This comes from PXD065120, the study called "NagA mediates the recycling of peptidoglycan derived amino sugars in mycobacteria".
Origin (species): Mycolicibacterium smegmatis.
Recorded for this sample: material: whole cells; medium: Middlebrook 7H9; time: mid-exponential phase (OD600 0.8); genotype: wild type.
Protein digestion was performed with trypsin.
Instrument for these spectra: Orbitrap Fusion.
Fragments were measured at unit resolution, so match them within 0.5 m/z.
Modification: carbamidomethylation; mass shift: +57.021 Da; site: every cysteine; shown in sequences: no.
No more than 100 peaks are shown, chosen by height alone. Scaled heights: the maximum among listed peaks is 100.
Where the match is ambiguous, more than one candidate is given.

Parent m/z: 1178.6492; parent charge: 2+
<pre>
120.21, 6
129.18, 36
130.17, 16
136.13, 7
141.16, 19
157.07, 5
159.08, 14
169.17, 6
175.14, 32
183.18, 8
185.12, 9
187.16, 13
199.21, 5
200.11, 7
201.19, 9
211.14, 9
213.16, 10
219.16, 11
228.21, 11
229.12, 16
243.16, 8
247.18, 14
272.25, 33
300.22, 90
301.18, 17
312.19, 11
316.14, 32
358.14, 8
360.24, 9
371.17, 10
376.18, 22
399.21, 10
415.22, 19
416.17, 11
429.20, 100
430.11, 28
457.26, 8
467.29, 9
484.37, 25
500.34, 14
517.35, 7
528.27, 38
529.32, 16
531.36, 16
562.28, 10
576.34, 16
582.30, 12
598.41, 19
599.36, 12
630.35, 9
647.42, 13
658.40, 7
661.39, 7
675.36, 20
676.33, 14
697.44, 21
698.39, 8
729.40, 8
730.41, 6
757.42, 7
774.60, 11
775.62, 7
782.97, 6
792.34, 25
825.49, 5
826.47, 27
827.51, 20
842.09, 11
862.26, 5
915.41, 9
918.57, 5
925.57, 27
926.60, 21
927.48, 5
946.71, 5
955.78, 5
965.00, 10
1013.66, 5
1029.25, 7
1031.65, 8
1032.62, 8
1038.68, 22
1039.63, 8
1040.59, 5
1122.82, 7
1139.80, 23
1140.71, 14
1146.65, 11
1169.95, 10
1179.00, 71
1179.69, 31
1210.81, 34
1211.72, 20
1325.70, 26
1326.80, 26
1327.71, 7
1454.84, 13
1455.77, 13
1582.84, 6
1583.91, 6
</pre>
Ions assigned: y1 +R (175.14); y4 +PLV (484.37); y5 +N (598.41); y6 +V (697.44); y7 +E (826.47); y8 +V (925.57); y9 +L (1038.68); y10 +T (1139.80); y11 +A (1210.81); y12 +D (1325.70); y13 +E (1454.84); y14 +K (1582.84); y18^2 (1029.25); b2 +LW (300.22); b3 +E (429.20); b4 +V (528.27); b5 +F (675.36); b8 +VKE (1031.65); b9 +D (1146.65); y1-18 (157.07); y4-17 (467.29); y14-18^2 (782.97); b5-17 (658.40); b8-18 (1013.66); a2 (272.25); a4 (500.34); a5 (647.42); prec-18^2 (1169.95); imm(F) (120.21); imm(W) (159.08); b3 M+1 (430.11); b4 M+1 (529.32); y6 M+1 (698.39); y9 M+1 (1039.63); y10 M+1 (1140.71); y11 M+1 (1211.72); y12 M+1 (1326.80); y13 M+1 (1455.77); y14 M+1 (1583.91)
Ranked matches: {"LWEVFVKEDATLVEVNPLVR": "secure"}
Modifications: none
Error: +0.0 ppm
Backbone bonds with an ion: 16 of 19
Source protein: Succinate--CoA ligase [ADP-forming] subunit beta (sucC, A0R3M4)
Protein positions: 176-195
Species: Mycolicibacterium smegmatis
Precursor neutral mass: 2355.284 Da